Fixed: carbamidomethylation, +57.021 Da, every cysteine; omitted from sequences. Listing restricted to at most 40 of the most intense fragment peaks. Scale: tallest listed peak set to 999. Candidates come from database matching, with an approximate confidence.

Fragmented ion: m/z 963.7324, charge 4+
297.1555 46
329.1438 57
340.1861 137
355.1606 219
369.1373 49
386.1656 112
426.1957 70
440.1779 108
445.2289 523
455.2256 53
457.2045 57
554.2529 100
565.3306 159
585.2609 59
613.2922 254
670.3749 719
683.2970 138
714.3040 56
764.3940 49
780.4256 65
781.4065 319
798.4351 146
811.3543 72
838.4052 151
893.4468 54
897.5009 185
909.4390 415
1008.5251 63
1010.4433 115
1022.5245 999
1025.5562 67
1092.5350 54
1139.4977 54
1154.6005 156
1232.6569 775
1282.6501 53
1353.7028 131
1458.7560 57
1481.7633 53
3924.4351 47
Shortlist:
#1 KGSPDQPQALPLPEQAQEQAQEQAQEQVQPKPLES: probable, 90%
PTMs: none
Chemical formula: C164H263N47O60
Matched intensity: 91%
Backbone bonds with an ion: 16 of 34
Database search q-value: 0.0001
Stretches of unproven order: K1-Q6, P7-Q8, P11-L12, P13-E14, Q15-Q17, E18-E22, P30-K31, P32-S35
Fragment matches:
297.1555 46 internal PQA
329.1438 57 internal EQA
340.1861 137 internal LPE
355.1606 219 internal PEQ
369.1373 49 unknown
386.1656 112 internal QEQ
426.1957 70 internal PEQA
440.1779 108 unknown
445.2289 523 y4
455.2256 53 b9²⁺
457.2045 57 internal EQAQ
554.2529 100 internal PEQAQ
565.3306 159 internal PKPLE
585.2609 59 unknown
613.2922 254 b6
670.3749 719 y6
683.2970 138 internal PEQAQE
714.3040 56 unknown
764.3940 49 unknown
780.4256 65 y7-H2O
781.4065 319 y7-NH3
798.4351 146 y7
811.3543 72 unknown
838.4052 151 b8
893.4468 54 b17²⁺
897.5009 185 y8
909.4390 415 b9
1008.5251 63 y9-NH3
1010.4433 115 unknown
1022.5245 999 b10
1025.5562 67 y9
1092.5350 54 unknown
1139.4977 54 unknown
1154.6005 156 y10
1232.6569 775 b12
1282.6501 53 y11
1353.7028 131 y12
1458.7560 57 b14
1481.7633 53 y13
3924.4351 47 unknown

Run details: Proteins were subjected to digestion with trypsin. MS/MS acquired on Q Exactive Plus.